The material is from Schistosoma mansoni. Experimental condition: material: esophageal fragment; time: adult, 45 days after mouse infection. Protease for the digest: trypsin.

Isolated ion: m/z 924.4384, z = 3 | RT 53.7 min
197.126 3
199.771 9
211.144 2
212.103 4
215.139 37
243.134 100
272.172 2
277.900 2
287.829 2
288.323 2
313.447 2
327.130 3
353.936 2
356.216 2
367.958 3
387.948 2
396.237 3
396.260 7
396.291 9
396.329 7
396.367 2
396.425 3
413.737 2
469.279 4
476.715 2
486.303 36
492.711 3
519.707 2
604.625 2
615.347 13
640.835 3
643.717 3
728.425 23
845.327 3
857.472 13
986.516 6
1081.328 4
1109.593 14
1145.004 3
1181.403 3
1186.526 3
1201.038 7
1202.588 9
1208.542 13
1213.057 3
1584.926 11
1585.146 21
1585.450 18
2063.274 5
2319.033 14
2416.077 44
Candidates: {"IEIPNDNEEVRMESEEEIEPTLR": 0.90}
PTMs: none
Precursor mass error: -1.2 ppm
Explained intensity: 66%
Bond coverage: 9 of 22
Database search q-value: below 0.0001
Protein's organism: Schistosoma mansoni
Neutral mass: 2770.293 Da
Stretches of unproven order: I1-E2, N5-E13, S14-E15, P20-R23
Fragment ions: internal IP at 211.144; internal PN at 212.103; a2 at 215.139; b2 at 243.134; internal PND at 327.130; b3 at 356.216; y4-NH3 at 469.279; y4 at 486.303; y5 at 615.347; y6 at 728.425; y7 at 857.472; y8 at 986.516; y10 at 1202.588; y20 2+ at 1208.542; y19 at 2319.033; y20 at 2416.077